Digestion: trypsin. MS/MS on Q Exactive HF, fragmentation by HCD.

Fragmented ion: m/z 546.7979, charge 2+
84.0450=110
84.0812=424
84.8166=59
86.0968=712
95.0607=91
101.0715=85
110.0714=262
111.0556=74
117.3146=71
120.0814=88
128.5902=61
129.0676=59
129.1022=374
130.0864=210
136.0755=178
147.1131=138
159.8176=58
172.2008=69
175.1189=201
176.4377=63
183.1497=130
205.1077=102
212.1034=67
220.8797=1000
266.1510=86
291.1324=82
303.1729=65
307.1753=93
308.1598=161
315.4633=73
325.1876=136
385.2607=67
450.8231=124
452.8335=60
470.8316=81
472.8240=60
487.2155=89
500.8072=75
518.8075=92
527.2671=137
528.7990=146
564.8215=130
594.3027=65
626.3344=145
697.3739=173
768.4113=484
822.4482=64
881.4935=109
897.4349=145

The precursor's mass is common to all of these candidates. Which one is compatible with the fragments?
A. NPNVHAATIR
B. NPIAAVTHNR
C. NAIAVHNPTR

B - NPIAAVTHNR.

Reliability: high
Assignments:
y1: 175.1189
y4: 527.2671
y5: 626.3344
y6: 697.3739
y7: 768.4113
y8: 881.4935
b2: 212.1034
b3: 325.1876
b3-H2O: 307.1753
b3-NH3: 308.1598
Imm-L/I: 86.0968
Imm-H: 110.0714